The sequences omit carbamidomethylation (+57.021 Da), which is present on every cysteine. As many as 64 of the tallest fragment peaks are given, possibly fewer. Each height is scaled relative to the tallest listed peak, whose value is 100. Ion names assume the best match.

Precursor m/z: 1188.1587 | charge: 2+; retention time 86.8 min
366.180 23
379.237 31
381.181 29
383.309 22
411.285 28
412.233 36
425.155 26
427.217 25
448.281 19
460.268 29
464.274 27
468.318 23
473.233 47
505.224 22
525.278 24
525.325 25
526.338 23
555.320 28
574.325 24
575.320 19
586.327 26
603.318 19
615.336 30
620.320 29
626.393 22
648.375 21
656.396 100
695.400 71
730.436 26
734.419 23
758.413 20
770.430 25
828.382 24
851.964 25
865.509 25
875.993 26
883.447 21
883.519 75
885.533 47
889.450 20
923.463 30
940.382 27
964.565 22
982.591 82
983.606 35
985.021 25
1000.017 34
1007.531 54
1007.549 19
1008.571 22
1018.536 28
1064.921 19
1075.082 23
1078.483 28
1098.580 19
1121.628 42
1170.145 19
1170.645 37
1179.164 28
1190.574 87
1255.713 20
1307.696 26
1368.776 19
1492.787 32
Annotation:
* 460.27 = y4
* 656.40 = y6
* 1007.55 = y9
* 1492.79 = y13
* 1018.54 = y20^2
* 1075.08 = y21^2
* 468.32 = b5
* 626.39 = b7
* 770.43 = b9
* 883.52 = b10
* 982.59 = b11
* 1255.71 = b13
* 1368.78 = b14
* 695.40 = b8-H2O
* 865.51 = b10-H2O
* 964.57 = b11-H2O
* 1179.16 = precursor-H2O^2
Proposed sequence: LLLAGGTSGIVSWLSTYPVDVVK, 0.99
Molecular formula: C111H179N25O32; Matched intensity: 33%; Source protein: Mitochondrial basic amino acids transporter (SLC25A29, Q8N8R3); Position in protein: 192-214; Precursor neutral mass: 2374.303 Da; Residues the ladder does not order: A4-G5, G6-T7, S8-G9, S12-W13, S15-Y17, P18-V19, D20-K23

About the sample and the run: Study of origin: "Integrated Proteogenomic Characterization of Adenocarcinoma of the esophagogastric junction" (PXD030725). Origin (species): Homo sapiens. Protease used: trypsin. Data acquired on autoflex.